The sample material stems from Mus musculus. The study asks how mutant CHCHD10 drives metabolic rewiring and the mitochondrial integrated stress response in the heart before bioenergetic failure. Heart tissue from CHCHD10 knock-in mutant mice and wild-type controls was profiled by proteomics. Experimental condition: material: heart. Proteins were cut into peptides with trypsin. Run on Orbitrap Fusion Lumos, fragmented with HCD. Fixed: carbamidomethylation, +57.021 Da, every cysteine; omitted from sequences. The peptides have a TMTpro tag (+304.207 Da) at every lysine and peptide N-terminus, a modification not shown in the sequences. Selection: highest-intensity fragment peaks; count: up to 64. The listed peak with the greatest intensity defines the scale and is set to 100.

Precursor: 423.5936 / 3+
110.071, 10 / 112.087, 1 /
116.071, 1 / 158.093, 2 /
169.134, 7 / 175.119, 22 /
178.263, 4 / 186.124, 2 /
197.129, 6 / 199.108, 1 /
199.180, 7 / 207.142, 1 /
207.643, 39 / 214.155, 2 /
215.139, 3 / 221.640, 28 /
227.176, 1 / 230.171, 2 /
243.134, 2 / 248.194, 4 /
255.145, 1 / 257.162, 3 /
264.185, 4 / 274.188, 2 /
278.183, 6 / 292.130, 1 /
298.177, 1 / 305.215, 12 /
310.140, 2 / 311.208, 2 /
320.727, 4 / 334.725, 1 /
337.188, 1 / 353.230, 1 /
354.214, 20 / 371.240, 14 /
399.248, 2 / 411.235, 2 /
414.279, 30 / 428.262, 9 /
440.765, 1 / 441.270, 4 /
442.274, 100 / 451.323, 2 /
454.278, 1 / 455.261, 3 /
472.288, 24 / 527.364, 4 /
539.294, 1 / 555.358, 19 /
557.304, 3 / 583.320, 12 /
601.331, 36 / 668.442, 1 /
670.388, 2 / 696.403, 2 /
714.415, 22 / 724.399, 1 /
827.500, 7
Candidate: HLIETPVR [confident, 99%]
Molecular formula: C51[13C]7H98N14[15N]2O15; Calculated mass: 1267.7573 Da; Mass error: +1.3 ppm; Explained intensity: 82%; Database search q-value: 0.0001; From protein: Heat shock protein beta-3 (Hspb3, Q9QZ57); Location: 8-15; Order taken from the database: none
Ions assigned:
110.071: imm H
112.087: imm R-NH3
158.093: y1-NH3+
169.134: int(PV-CO)
175.119: y1+
186.124: y3++
197.129: int(PV)
199.108: int(TP)
199.180: int(LI-CO)
215.139: int(IE-CO)
221.640: b1++
227.176: int(LI)
243.134: int(IE)
257.162: y2-NH3+
274.188: y2+
278.183: b2++
298.177: int(TPV)
305.215: whole tag
334.725: b3++
353.230: y3-H2O+
354.214: y3-NH3+
371.240: y3+
399.248: b4++
414.279: a1+
440.765: b5-H2O++
442.274: b1+
454.278: y4-H2O+
455.261: y4-NH3+
472.288: y4+
527.364: a2+
555.358: b2+
583.320: y5-H2O+
601.331: y5+
668.442: b3+
696.403: y6-H2O+
714.415: y6+
827.500: y7+